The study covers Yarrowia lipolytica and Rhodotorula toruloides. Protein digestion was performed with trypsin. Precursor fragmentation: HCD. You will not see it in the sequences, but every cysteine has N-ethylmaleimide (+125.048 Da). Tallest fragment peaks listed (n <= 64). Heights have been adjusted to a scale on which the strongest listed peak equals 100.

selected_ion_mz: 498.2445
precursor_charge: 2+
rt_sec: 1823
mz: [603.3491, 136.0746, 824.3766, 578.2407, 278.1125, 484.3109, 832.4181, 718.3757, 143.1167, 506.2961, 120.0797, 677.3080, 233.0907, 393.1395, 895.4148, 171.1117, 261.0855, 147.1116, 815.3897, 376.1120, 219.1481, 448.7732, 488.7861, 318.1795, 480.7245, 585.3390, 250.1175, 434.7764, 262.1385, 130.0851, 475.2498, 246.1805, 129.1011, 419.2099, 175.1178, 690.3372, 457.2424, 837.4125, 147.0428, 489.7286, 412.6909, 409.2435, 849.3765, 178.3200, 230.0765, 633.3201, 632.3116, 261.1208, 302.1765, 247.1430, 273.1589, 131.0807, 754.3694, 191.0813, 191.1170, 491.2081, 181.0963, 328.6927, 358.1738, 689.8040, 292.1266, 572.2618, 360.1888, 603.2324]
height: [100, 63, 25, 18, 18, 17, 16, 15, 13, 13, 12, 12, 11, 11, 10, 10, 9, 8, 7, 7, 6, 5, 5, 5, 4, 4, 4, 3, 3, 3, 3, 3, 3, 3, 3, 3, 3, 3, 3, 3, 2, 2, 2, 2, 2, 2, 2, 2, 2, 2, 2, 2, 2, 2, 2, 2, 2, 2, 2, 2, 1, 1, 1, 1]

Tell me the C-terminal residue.
Lysine (K).

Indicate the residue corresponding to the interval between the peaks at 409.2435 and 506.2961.
It works out to 97.0526, which fits proline (P) (residue mass 97.0528).

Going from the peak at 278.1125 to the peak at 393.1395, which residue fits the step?
The step is 115.0270; aspartate (D) has residue mass 115.0269 and matches it.

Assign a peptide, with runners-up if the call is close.
YNDPPYVK (prob. 0.99)

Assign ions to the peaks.
129.1011 (y1-H2O), 130.0851 (y1-NH3), 136.0746 (imm(Y)), 147.1116 (y1), 230.0765 (internal-ND), 246.1805 (y2), 250.1175 (a2), 261.0855 (b2-NH3), 261.1208 (internal-PY), 278.1125 (b2), 302.1765 (y5^2), 358.1738 (internal-PPY), 360.1888 (internal-PYV), 376.1120 (b3-NH3), 393.1395 (b3), 409.2435 (y3), 457.2424 (internal-PPYV), 489.7286 (precursor-NH3^2), 506.2961 (y4), 603.3491 (y5), 718.3757 (y6), 815.3897 (y7-NH3), 832.4181 (y7), 849.3765 (b7)
Likely interfering peptide: VAFVSNDDK, 2+, precursor 497.74. Ions: 171.1117 (b2), 262.1385 (y2), 318.1795 (b3), 491.2081 (y4), 578.2407 (y5), 677.3080 (y6), 824.3766 (y7), 895.4148 (y8)